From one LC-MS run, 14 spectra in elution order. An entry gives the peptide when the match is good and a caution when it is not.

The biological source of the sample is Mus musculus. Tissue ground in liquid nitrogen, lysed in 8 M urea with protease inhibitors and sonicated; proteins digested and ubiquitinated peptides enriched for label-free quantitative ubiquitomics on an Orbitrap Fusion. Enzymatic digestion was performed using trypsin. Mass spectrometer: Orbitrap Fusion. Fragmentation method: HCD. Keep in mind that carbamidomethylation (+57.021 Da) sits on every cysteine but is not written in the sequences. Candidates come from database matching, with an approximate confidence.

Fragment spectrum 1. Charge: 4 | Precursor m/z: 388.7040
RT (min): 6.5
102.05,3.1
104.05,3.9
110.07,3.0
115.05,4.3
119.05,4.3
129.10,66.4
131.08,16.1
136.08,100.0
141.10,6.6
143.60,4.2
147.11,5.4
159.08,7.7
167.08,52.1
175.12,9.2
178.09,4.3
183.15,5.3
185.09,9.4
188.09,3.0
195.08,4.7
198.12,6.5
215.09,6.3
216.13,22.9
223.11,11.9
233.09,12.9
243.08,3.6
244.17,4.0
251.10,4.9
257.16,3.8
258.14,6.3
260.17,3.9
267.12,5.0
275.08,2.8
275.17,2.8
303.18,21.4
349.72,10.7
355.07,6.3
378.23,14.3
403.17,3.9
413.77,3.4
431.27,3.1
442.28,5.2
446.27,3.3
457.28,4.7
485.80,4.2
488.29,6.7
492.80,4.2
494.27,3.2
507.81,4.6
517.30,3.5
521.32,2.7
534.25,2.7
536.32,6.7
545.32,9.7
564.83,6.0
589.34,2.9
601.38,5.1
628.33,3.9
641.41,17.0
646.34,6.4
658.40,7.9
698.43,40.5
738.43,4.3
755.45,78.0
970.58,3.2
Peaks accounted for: y1 +R (175.12), y3 +GA (303.18), y4 +K[GG] (545.32), y5 +L (658.40), y6 +P (755.45), y6(2+) (378.23), y7(2+) +K (442.28), y8 +S (970.58), y8(2+) (485.80), y9(2+) +A (521.32), y10(2+) +S (564.83), y6-17 (738.43), b2-18 (243.08), a1 (102.05), a2 (233.09), SA-28 internal (131.08), SA internal (159.08), SK-18 internal (198.12), SK internal (216.13), YS-28 internal (223.11), YS internal (251.10), Imm-M (104.05), Imm-Y (136.08)
Best match: EMYSASKPLK[GG]GAR
ID confidence: confident, 99%

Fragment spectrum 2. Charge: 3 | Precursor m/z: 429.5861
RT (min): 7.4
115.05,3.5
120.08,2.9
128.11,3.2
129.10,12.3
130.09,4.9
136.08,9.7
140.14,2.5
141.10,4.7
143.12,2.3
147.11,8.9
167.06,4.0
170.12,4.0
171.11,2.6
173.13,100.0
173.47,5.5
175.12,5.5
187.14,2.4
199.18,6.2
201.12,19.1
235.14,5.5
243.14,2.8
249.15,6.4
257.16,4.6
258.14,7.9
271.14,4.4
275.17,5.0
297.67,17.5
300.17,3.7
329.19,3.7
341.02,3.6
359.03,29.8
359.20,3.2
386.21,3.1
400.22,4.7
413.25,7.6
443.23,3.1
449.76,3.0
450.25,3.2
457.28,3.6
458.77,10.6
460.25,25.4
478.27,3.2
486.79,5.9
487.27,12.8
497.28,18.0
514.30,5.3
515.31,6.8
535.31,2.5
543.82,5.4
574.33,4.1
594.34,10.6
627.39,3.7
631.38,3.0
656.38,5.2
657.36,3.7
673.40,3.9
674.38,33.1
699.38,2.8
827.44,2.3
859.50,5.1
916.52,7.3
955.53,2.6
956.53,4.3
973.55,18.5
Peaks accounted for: y1 +K (147.11), y8 (916.52), y8(2+) (458.77), y9 +G (973.55), y9(2+) (487.27), y10(2+) +L (543.82), b2 +TV (201.12), b10(2+) (535.31), y1-18 (129.10), y1-17 (130.09), y4-17 (400.22), y8-18(2+) (449.76), y8-17(2+) (450.25), y9-18 (955.53), y9-18(2+) (478.27), a2 (173.13), AQA internal (271.14)
Best match: TVLGLTREAQAK
ID confidence: fairly confident, 85%

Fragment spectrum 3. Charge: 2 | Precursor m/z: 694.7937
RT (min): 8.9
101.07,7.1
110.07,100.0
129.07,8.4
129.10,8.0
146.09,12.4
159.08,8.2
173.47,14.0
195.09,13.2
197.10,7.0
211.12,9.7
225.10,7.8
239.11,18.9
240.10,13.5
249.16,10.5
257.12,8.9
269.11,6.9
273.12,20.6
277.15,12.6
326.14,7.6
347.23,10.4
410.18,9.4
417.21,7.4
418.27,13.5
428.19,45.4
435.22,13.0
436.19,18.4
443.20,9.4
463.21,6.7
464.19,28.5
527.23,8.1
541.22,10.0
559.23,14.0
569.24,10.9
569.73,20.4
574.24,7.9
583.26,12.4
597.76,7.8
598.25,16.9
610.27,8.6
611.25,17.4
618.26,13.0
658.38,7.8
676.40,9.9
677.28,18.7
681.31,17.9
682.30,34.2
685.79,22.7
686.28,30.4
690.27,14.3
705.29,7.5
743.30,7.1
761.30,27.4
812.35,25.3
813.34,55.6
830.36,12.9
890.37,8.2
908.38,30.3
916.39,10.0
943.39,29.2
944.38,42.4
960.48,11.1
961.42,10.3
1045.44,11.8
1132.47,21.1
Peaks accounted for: no ion series assigned
Best match: no confident match

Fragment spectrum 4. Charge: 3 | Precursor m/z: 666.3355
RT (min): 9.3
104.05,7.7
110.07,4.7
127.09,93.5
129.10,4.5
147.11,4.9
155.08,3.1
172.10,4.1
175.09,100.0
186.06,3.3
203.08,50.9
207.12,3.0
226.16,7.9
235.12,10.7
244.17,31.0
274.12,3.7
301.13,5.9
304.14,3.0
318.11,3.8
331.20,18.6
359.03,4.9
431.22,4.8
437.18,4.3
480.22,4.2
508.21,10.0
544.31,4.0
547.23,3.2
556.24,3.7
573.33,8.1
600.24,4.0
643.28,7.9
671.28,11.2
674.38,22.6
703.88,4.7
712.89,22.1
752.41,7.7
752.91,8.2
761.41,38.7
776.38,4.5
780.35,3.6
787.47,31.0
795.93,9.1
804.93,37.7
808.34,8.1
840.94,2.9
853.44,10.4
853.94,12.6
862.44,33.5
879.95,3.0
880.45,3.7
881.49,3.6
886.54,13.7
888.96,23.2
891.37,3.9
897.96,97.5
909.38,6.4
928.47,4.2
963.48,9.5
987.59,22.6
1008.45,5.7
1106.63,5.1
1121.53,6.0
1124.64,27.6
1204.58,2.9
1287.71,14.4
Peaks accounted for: y1 +K (147.11), y2 +P (244.17), y3 +S (331.20), y4 +K[GG] (573.33), y5 +T (674.38), y6 +L (787.47), y7 +V (886.54), y8 +T (987.59), y9 +H (1124.64), y10 +Y (1287.71), y11(2+) +H (712.89), y12(2+) +P (761.41), y13(2+) +S (804.93), y14(2+) +D (862.44), y15(2+) +A (897.96), y16(2+) +M (963.48), b2 +AM (203.08), b3 +A (274.12), b10(2+) (556.24), y1-18 (129.10), y2-18 (226.16), y9-18 (1106.63), y11-18(2+) (703.88), y12-18(2+) (752.41), y13-18(2+) (795.93), y14-18(2+) (853.44), y14-17(2+) (853.94), y15-18(2+) (888.96), b10-18(2+) (547.23), a2 (175.09), PH-28 internal (207.12), PH internal (235.12), HY internal (301.13), MAD internal (318.11), TK[GG]S internal (431.22), DSPH internal (437.18), LTK[GG]S internal (544.31), Imm-M (104.05), Imm-H (110.07), y12-18(2+) isotope (752.91)
Best match: AMADSPHYHTVLTK[GG]SPK
ID confidence: confident, 99%

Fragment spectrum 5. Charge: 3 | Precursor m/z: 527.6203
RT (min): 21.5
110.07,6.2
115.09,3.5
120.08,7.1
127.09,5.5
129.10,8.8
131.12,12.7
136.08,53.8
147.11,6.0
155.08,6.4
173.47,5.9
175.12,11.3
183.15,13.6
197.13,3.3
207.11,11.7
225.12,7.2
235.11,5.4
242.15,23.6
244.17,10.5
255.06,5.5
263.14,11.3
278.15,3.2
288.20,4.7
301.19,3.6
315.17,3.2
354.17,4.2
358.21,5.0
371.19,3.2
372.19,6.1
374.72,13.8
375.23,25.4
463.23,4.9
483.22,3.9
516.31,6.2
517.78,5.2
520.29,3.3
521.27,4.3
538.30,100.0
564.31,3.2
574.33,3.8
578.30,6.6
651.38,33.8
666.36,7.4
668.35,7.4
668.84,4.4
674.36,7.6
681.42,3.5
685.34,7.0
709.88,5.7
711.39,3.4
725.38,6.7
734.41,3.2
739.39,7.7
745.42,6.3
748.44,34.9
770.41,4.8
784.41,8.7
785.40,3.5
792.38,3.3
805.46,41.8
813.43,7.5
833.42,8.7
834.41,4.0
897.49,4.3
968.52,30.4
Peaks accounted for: y1 +R (175.12), y2 +L (288.20), y3 +S (375.23), y4 +Y (538.30), y5 +I (651.38), y6 +P (748.44), y6(2+) (374.72), y7 +G (805.46), y8 +Y (968.52), b2 +LQ (242.15), b3 +E (371.19), b6 +K[GG]YG (833.42), y3-17 (358.21), y4-18 (520.29), y4-17 (521.27), y11-18(2+) (725.38), b2-17 (225.12), GP-28 internal (127.09), GP internal (155.08), EK[GG]-18 internal (354.17), EK[GG] internal (372.19), K[GG]YG internal (463.23), PIYSL internal (574.33), Imm-Y (136.08)
Best match: LQEK[GG]YGPIYSLR
ID confidence: confident, 99%

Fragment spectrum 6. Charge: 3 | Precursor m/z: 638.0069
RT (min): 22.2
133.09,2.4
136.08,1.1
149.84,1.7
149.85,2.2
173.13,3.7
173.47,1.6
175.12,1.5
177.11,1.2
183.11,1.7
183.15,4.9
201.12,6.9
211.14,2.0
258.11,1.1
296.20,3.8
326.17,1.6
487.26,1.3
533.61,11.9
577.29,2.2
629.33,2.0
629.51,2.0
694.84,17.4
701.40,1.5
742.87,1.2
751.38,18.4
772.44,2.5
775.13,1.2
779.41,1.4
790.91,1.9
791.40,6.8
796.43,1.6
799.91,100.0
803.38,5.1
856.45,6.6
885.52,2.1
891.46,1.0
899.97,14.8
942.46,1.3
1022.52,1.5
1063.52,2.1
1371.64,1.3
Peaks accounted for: y1 +R (175.12), y3 +K[GG]C (577.29), y5 +PE (803.38), y10(2+) (694.84), y11(2+) +L (751.38), y12(2+) +P (799.91), y12(3+) (533.61), y13(2+) +I (856.45), y14(2+) +S (899.97), b2 +IS (201.12), y6-17 (942.46), y10-17 (1371.64), y11-17(2+) (742.87), y12-17(2+) (791.40), b2-18 (183.11), b3-18 (296.20), a2 (173.13), IP-28 internal (183.15), IP internal (211.14), PLD internal (326.17)
Best match: ISIPLDSNLRPEK[GG]CR
ID confidence: confident, 99%

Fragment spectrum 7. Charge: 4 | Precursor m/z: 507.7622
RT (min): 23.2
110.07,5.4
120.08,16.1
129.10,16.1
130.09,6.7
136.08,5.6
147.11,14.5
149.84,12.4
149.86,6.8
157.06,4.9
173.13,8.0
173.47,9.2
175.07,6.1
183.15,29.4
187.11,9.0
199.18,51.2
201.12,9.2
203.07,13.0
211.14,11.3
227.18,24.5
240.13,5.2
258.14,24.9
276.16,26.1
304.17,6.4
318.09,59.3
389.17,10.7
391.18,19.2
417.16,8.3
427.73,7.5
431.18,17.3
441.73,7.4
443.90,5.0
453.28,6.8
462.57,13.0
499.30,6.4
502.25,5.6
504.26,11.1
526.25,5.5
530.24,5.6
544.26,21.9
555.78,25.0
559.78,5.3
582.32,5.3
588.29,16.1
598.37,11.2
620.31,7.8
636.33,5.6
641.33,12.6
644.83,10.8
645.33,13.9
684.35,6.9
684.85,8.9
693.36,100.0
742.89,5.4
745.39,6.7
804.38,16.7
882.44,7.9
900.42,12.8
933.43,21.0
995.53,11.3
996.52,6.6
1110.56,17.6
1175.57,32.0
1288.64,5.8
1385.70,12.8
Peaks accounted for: y1 +K (147.11), y2 +E (276.16), y3 +D (391.18), y4 +I (504.26), y5 +H (641.33), y6 +Y (804.38), y7 +E (933.43), y8 +K[GG] (1175.57), y8(2+) (588.29), y9 +I (1288.64), y9(2+) (644.83), y10 +P (1385.70), y10(2+) (693.36), y10(3+) (462.57), y11(2+) +V (742.89), b2 +IL (227.18), b5 +SDD (544.26), y1-18 (129.10), y1-17 (130.09), y2-18 (258.14), y10-18(2+) (684.35), y10-17(2+) (684.85), b5-18 (526.25), a2 (199.18), LS-28 internal (173.13), SD-28 internal (175.07), PI-28 internal (183.15), LS internal (201.12), SD internal (203.07), PI internal (211.14), SDD internal (318.09), SDDV internal (417.16), LSDD internal (431.18), PIK[GG] internal (453.28), PIK[GG]E internal (582.32), PIK[GG]EY internal (745.39), PIK[GG]EYH internal (882.44), Imm-H (110.07), Imm-Y (136.08), y9(2+) isotope (645.33)
Best match: ILSDDVPIK[GG]EYHIDEK
ID confidence: confident, 99%

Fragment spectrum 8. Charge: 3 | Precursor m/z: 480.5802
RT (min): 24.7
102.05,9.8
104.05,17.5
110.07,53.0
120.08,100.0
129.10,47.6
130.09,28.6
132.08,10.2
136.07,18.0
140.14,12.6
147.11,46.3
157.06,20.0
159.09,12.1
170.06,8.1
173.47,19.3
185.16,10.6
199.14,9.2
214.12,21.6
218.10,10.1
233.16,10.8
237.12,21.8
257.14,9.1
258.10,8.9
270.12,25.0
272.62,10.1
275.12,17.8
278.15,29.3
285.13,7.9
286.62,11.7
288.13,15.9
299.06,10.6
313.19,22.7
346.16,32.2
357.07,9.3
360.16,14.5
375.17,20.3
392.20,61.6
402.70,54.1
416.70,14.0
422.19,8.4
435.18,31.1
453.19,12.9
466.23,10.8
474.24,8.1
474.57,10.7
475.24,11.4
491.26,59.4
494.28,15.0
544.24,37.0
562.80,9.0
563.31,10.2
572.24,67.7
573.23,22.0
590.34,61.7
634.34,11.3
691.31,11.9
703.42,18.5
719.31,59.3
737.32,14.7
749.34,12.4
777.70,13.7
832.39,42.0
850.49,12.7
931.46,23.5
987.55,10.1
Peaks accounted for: y1 +K (147.11), y2 +M (278.15), y3 +N (392.20), y4 +V (491.26), y5 +V (590.34), y6 +L (703.42), y7 +F (850.49), y8 +H (987.55), y8(2+) (494.28), y9(2+) +H (562.80), b3 +EWH (453.19), b5 +HF (737.32), b7(2+) +LV (475.24), y1-18 (129.10), y1-17 (130.09), y3-17 (375.17), y4-17 (474.24), b3-18 (435.18), b3-18(2+) (218.10), b4-18 (572.24), b4-18(2+) (286.62), b5-18 (719.31), b5-18(2+) (360.16), b6-18 (832.39), b6-18(2+) (416.70), b7-18 (931.46), b7-18(2+) (466.23), a1 (102.05), a2 (288.13), precursor-18(3+) (474.57), VV internal (199.14), VN internal (214.12), HF-28 internal (257.14), HH internal (275.12), HF internal (285.13), VVN internal (313.19), HHF internal (422.19), Imm-M (104.05), Imm-H (110.07), Imm-F (120.08), Imm-W (159.09)
Best match: EWHHFLVVNMK
ID confidence: confident, 99%

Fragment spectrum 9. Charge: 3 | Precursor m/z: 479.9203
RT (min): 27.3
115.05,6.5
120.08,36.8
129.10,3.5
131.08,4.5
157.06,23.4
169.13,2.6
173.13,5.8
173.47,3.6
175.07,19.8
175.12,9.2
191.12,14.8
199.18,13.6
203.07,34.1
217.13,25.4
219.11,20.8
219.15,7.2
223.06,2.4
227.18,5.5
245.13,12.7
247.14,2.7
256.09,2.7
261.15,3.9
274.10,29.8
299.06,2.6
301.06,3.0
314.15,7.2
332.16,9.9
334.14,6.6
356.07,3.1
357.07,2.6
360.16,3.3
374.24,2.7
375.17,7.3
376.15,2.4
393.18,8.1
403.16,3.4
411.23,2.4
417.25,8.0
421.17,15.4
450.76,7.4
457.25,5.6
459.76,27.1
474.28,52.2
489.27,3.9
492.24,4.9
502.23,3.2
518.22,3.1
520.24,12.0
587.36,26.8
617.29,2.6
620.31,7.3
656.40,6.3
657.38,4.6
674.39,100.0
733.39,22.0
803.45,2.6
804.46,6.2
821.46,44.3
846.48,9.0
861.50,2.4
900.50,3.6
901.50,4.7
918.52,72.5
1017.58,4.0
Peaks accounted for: y1 +R (175.12), y2 +K[GG] (417.25), y3 +G (474.28), y4 +I (587.36), y5 +S (674.39), y6 +F (821.46), y6(2+) (411.23), y7 +P (918.52), y7(2+) (459.76), y8 +V (1017.58), b2 +SD (203.07), b3 +A (274.10), b4 +F (421.17), b5 +V (520.24), b6 +P (617.29), y3-17 (457.25), y6-18 (803.45), y7-18 (900.50), y7-18(2+) (450.76), b3-18 (256.09), b4-18 (403.16), b5-18 (502.23), a2 (175.07), a4 (393.18), a5 (492.24), AF-28 internal (191.12), PF-28 internal (217.13), AF internal (219.11), FV-28 internal (219.15), PF internal (245.13), FV internal (247.14), PFS-18 internal (314.15), PFS internal (332.16), DAF internal (334.14), Imm-F (120.08)
Best match: SDAFVPFSIGK[GG]R
ID confidence: confident, 99%

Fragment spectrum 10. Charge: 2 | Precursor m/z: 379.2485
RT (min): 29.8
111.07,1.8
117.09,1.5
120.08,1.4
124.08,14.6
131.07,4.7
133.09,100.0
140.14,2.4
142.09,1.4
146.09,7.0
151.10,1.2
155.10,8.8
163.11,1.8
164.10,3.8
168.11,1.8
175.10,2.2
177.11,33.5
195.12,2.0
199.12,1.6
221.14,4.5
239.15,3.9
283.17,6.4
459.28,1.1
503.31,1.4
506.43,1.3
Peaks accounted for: no ion series assigned
Best match: unknown

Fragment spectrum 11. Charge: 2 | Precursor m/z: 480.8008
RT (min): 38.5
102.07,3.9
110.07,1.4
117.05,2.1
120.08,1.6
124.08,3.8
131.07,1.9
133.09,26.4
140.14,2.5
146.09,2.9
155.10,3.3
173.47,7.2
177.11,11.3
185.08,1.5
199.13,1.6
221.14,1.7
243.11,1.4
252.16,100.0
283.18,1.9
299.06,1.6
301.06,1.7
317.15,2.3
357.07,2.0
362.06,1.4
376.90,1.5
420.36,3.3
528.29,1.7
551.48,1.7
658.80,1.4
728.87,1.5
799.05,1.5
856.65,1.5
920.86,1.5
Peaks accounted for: no ion series assigned
Best match: none found

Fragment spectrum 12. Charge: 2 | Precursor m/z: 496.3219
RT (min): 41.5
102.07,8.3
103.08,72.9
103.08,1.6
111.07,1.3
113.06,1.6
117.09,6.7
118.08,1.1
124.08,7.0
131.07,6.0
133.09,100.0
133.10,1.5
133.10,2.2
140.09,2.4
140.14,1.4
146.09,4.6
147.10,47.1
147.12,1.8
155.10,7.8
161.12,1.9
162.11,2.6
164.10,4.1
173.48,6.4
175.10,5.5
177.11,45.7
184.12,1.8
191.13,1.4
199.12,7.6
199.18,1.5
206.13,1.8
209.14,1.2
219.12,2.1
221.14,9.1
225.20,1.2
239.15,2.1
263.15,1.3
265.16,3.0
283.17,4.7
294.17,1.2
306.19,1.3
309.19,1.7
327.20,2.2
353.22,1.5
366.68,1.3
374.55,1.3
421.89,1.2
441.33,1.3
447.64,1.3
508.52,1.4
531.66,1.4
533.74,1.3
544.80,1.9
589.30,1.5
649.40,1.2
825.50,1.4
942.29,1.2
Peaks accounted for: no ion series assigned
Best match: unknown

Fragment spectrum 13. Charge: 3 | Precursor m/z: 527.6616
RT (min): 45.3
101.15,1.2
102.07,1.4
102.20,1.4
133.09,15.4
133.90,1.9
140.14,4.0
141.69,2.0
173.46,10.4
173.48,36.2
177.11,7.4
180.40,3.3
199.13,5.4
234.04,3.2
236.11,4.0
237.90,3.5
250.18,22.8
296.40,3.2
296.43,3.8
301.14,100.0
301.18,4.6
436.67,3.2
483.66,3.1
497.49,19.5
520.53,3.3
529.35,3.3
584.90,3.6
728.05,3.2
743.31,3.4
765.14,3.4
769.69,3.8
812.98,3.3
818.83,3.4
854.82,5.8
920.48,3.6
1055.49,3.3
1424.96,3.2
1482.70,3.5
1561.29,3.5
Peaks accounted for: no ion series assigned
Best match: unidentified

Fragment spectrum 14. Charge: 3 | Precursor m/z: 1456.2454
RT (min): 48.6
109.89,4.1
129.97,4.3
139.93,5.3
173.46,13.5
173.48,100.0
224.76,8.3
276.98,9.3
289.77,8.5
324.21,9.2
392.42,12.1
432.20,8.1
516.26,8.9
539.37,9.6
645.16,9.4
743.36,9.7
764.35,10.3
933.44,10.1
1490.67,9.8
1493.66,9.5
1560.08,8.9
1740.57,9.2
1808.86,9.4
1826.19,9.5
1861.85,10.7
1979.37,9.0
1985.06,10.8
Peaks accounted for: no ion series assigned
Best match: not identified